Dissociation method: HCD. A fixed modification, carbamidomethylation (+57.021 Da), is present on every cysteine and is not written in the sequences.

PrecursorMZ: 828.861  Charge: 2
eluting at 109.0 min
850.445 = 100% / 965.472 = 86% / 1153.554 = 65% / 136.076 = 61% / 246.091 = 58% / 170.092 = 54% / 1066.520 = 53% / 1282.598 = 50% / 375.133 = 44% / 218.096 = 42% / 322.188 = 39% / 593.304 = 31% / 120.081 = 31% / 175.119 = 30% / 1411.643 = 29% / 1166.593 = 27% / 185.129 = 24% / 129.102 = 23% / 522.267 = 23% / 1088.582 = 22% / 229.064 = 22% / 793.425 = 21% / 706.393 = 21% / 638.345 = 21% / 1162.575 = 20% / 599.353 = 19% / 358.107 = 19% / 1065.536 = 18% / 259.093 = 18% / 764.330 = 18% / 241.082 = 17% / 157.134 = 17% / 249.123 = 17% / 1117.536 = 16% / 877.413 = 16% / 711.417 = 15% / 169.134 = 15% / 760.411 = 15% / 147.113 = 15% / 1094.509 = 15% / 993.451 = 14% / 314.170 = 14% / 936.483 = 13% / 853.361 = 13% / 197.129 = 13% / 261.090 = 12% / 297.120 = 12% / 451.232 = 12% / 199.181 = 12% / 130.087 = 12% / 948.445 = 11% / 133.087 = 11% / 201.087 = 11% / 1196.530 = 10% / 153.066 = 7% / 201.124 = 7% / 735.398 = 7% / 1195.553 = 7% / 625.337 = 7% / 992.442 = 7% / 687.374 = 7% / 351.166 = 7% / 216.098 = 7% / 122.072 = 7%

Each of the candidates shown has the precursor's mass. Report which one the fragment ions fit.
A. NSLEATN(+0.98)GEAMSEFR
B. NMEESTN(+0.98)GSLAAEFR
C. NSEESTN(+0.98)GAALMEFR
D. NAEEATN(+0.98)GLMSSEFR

Best fit: B
The matched b and y ions number 3 for A, 15 for B, 3 for C and 3 for D.

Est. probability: 0.99
Peak identities:
Imm-F	120.081
internal-LA-CO	157.134
y1	175.119
internal-LA	185.129
internal-AE	201.087
internal-SL	201.124
a2	218.096
b2-NH3	229.064
internal-EE-H2O	241.082
b2	246.091
internal-EE	259.093
internal-ME	261.090
y2	322.188
b3-NH3	358.107
b3	375.133
y3	451.232
y4	522.267
y5	593.304
y6	706.393
y7	793.425
y8	850.445
y9-NH3	948.445
y9	965.472
y10	1066.520
y11	1153.554
y12	1282.598
y13	1411.643